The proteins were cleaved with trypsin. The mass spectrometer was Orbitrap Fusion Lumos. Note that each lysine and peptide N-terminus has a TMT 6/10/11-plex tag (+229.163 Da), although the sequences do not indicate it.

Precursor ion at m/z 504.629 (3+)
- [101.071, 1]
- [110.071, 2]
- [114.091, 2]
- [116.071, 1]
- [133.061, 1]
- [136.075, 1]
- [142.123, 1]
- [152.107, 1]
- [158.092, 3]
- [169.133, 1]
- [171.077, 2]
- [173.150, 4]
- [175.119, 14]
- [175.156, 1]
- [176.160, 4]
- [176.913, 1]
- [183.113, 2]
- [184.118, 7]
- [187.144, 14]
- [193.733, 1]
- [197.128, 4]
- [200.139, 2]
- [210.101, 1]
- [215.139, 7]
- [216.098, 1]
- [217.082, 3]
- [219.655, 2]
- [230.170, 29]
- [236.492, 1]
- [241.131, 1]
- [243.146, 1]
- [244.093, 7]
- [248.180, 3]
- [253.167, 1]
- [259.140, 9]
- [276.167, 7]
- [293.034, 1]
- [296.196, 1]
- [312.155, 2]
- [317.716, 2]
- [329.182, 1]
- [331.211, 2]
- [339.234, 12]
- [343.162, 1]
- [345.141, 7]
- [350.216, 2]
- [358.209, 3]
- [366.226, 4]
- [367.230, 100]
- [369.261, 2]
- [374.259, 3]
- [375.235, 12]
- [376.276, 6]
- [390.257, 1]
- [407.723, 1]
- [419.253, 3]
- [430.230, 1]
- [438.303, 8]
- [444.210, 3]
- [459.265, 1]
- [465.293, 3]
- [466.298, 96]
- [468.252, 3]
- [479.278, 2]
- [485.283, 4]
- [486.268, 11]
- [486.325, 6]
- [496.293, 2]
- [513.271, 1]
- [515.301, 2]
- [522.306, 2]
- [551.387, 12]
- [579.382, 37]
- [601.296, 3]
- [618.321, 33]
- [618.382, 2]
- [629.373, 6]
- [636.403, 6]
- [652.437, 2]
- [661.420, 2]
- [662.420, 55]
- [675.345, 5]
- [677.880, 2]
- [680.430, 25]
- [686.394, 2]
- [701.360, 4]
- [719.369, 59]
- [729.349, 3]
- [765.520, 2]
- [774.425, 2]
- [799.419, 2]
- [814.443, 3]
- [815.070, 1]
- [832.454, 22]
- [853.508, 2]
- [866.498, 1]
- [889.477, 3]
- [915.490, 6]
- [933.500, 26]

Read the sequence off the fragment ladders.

Precursor m/z 504.629, charge 3+, neutral mass 1510.865 Da.

y ions in order from the C-terminus, measured from water plus a proton (19.018):
y1 175.119: +156.101 = R
y2 276.167: +101.048 = T
y3 375.235: +99.068 = V
y5 618.321: +243.086 = a gap that may be D + Q, or E + N, or G + W (this step gives no order)
y6 719.369: +101.048 = T
y7 832.454: +113.085 = L/I
y8 933.500: +101.046 = T
The gap from the last y ion to the whole peptide (MH+) is 578.37, which corresponds to a gap, left open

For the b series, read from the N-terminus and start from a proton (1.007):
b1 367.230: +366.223 = H with the terminal +229.16
b2 466.298: +99.068 = V
b3 579.382: +113.084 = L/I
b4 680.430: +101.048 = T

What the steps support is HVLTLT[243.086 Da]VTR; they leave the rest open. L = Leu or Ile.

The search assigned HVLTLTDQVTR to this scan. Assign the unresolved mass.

The gap of 243.086 is DQ, calculated 243.086.
Peptide mass: 1510.867 Da (calculated).

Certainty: almost certain
Fragment assignments:
mz,ion
367.230,b1
466.298,b2
719.369,y6
662.420,b4-H2O
579.382,b3
618.321,y5
230.170,tag ion
933.500,y8
680.430,b4
832.454,y7
175.119,y1
187.144,LT-CO internal
339.234,a1
551.387,a3
375.235,y3
486.268,y4-NH3
259.140,y2-NH3
438.303,a2
276.167,y2
345.141,TDQ internal
244.093,DQ internal
215.139,LT internal
184.118,b1^2+
915.490,y8-H2O
485.283,y4-H2O
197.128,LT-H2O internal
701.360,y6-H2O
601.296,y5-NH3
358.209,y3-NH3
217.082,TD internal
158.092,y1-NH3
444.210,TDQV internal
814.443,y7-H2O
496.293,b7-H2O^2+
652.437,a4
110.071,imm(H)
407.723,y7-H2O^2+
343.162,DQV internal
329.182,QVT internal
243.146,y4-H2O^2+
216.098,DQ-CO internal
101.071,imm(Q)